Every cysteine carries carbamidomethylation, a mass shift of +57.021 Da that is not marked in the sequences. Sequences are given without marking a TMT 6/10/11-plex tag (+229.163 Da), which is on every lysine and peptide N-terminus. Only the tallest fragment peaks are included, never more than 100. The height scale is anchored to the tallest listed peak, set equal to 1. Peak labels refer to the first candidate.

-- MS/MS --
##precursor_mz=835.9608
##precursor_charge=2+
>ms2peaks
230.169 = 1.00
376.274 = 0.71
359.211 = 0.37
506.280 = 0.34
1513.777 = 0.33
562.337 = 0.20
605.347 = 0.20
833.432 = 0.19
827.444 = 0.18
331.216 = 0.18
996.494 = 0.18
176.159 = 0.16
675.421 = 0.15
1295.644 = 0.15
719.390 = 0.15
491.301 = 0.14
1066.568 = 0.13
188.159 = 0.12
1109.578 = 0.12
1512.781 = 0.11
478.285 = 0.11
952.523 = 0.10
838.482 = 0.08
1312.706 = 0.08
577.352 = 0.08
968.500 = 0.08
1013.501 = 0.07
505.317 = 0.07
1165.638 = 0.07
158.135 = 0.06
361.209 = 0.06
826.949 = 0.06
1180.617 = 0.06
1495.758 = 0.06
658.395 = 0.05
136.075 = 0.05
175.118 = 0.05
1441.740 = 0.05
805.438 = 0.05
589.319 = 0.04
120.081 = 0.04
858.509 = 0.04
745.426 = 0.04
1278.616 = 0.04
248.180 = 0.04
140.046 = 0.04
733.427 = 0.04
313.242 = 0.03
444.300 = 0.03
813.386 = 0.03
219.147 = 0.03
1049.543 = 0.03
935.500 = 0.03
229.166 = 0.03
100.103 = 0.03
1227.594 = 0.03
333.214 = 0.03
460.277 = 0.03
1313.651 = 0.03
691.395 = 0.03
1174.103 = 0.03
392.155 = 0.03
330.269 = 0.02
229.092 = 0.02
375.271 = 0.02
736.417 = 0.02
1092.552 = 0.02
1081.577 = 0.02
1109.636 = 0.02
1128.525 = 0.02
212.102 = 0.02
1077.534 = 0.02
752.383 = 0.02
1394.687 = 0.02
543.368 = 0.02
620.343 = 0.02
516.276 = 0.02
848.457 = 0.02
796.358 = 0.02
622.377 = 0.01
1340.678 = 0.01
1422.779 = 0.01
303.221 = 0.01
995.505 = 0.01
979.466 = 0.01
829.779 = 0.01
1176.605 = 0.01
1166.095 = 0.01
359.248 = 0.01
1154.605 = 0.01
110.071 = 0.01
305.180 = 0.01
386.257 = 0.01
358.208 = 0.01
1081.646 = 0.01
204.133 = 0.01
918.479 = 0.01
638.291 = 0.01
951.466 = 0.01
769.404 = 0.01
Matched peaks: 230.169 (cleaved tag) | 376.274 (y1+) | 359.211 (b1+) | 506.280 (b2+) | 562.337 (y3+) | 605.347 (b3+) | 833.432 (b5+) | 827.444 (precursor-NH3++) | 331.216 (a1+) | 996.494 (b6+) | 675.421 (y4+) | 1295.644 (b9+) | 719.390 (b4+) | 491.301 (y2+) | 1066.568 (y7+) | 1109.578 (b7+) | 478.285 (a2+) | 952.523 (y6+) | 838.482 (y5+) | 1312.706 (y9+) | 577.352 (a3+) | 968.500 (a6+) | 1165.638 (y8+) | 826.949 (precursor-H2O++) | 1180.617 (b8+) | 658.395 (y4-NH3+) | 136.075 (imm(Y)) | 805.438 (a5+) | 120.081 (imm(F)) | 1278.616 (b9-NH3+) | 1049.543 (y7-NH3+) | 935.500 (y6-NH3+) | 691.395 (a4+) | 392.155 (int(NNY)) | 229.092 (int(NN)) | 1092.552 (b7-NH3+) | 1081.577 (a7+) | 979.466 (b6-NH3+) | 359.248 (y1-NH3+)
First choice: EFVNNYLADK
Confidence in the match: high, 99%
Theoretical neutral mass: 1669.9081 Da; Precursor mass error: -0.6 ppm; Explained intensity: 71%; Source protein: Nucleoredoxin (NEMVEDRAFT_v1g184789, A7S2B8); Protein positions: 399-408; Protein's organism: Nematostella vectensis; Neutral mass: 1669.907 Da

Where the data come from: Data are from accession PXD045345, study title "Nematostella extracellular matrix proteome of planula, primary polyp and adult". The sample derives from Nematostella vectensis. Sample conditions: material: decellularized mesoglea (extracellular matrix). Enzyme: trypsin. Acquired on Q Exactive.